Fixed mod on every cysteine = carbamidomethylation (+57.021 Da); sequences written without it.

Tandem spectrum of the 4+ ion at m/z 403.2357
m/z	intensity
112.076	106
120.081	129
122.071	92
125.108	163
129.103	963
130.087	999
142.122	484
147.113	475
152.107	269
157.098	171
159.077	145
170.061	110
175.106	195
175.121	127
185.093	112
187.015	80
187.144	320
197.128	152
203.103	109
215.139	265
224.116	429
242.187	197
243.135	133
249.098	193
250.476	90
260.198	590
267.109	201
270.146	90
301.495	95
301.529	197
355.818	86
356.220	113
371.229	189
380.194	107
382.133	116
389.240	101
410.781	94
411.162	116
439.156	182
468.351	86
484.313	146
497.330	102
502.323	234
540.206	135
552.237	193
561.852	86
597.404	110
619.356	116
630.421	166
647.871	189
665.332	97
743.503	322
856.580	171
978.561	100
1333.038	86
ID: LTTGDEHIIKIELK, firm, 99%
Molecular formula: C72H124N18O23 | Theoretical neutral mass: 1608.9087 Da | Share of listed intensity explained: 67% | Bonds covered: 12 of 13 | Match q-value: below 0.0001 | Precursor neutral mass: 1608.914 Da
Fragment ions:
m/z 147.113: y(1)
m/z 260.198: y(2)
m/z 389.240: y(3)
m/z 502.323: y(4)
m/z 630.421: y(5)
m/z 743.503: y(6)
m/z 856.580: y(7)
m/z 497.330: y(8)^2+
m/z 561.852: y(9)^2+
m/z 619.356: y(10)^2+
m/z 647.871: y(11)^2+
m/z 215.139: b(2)
m/z 129.103: y(1)-H2O
m/z 130.087: y(1)-NH3
m/z 242.187: y(2)-H2O
m/z 371.229: y(3)-H2O
m/z 484.313: y(4)-H2O
m/z 197.128: b(2)-H2O
m/z 187.144: a(2)
m/z 159.077: TG internal
m/z 175.106: TT-CO internal
m/z 185.093: TT-H2O internal
m/z 203.103: TT internal
m/z 243.135: IE internal
m/z 249.098: EH-H2O internal
m/z 267.109: EH internal
m/z 356.220: IEL internal
m/z 380.194: EHI internal
m/z 382.133: DEH internal
m/z 439.156: GDEH internal
m/z 468.351: IIKI internal

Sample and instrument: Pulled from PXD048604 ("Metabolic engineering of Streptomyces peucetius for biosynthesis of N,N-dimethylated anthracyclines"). Taxonomy: Streptomyces peucetius subsp. caesius. Digestion: trypsin. Which instrument and fragmentation? Q Exactive HF and HCD.